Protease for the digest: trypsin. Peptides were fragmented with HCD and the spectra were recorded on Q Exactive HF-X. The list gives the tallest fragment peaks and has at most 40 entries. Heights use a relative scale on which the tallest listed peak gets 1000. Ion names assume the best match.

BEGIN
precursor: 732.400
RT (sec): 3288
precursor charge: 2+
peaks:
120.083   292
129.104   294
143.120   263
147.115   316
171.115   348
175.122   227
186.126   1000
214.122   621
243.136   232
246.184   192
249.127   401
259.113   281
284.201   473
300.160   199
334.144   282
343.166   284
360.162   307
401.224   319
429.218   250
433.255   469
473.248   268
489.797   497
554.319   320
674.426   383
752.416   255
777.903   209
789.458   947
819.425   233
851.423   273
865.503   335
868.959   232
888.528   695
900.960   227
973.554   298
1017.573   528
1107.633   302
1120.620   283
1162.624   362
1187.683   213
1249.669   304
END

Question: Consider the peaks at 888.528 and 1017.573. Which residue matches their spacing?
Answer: The step is 129.045; glutamate (E) has residue mass 129.043 and matches it.

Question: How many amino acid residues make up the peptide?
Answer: Length: 13 residues.

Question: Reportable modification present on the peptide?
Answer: Yes. The peptide carries the following: deamidation on N7.

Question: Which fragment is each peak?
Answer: y7 at 789.46 | y8 at 888.53 | y9 at 1017.57 | a2 at 249.13 | y6 at 674.43 | immonium F at 120.08 | b3 at 334.14 | b2-H2O at 259.11 | b4-H2O at 429.22 | y1 at 175.12 | y11 at 1187.68 | GLE internal at 300.16

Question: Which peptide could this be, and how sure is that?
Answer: EFGLEVN[+0.9840]SVVITR
Confidence: 0.99

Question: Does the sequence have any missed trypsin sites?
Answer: The peptide contains none.

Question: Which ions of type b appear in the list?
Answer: b3.

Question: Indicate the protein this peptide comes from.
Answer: DUF1846 domain-containing protein (BTBSAS_50129, A0A1D2LNM7, Brochothrix thermosphacta), residues 103 to 115.